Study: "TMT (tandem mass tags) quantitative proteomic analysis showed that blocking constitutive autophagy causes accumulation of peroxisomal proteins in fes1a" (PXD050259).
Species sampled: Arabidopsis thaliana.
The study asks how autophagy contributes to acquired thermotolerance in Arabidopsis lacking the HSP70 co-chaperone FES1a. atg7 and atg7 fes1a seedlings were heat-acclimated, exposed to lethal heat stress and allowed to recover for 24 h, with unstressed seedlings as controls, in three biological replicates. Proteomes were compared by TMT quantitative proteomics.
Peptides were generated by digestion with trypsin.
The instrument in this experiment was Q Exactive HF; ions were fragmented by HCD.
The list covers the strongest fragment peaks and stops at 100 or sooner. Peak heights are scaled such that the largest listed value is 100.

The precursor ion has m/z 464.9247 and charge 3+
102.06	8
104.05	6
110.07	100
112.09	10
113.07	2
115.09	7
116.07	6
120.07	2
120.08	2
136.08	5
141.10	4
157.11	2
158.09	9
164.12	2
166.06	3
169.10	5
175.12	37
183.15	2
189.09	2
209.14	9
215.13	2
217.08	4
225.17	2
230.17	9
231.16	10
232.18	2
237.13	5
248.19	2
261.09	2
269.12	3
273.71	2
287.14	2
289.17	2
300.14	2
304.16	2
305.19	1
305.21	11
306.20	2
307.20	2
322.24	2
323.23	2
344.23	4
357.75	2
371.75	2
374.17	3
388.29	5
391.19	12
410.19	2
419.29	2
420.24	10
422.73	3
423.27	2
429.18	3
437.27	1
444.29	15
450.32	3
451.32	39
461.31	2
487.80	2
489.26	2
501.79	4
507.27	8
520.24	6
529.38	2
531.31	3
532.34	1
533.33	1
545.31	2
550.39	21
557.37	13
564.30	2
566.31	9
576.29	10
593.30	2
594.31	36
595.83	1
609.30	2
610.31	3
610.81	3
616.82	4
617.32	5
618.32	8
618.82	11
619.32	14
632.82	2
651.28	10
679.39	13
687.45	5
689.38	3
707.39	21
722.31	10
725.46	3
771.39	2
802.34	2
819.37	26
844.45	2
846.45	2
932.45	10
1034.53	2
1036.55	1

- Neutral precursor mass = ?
  1391.752 Da, found by subtracting 1.00728 from the m/z and multiplying the difference by 3.

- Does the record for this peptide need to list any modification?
  Yes: a TMTpro tag on the N-terminus.

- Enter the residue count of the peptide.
  9 residues long.

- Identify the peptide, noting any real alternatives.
  (+304.21)-RLPAMESER
Reliability: 99%

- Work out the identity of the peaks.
  102.06 imm E, 104.05 imm M, 112.09 imm R-NH3, 157.11 y1-H2O, 158.09 y1-NH3, 175.12 y1, 231.16 b1²⁺, 287.14 y2-NH3, 300.14 int PAM, 304.16 y2, 305.21 intact tag, 371.75 b4²⁺, 374.17 y3-NH3, 391.19 y3, 410.19 y7²⁺, 429.18 int PAME, 437.27 b5²⁺, 501.79 b6²⁺, 520.24 y4, 545.31 b7²⁺, 557.37 b2-NH3, 651.28 y5, 722.31 y6, 725.46 b4-NH3, 802.34 y7-NH3, 819.37 y7, 932.45 y8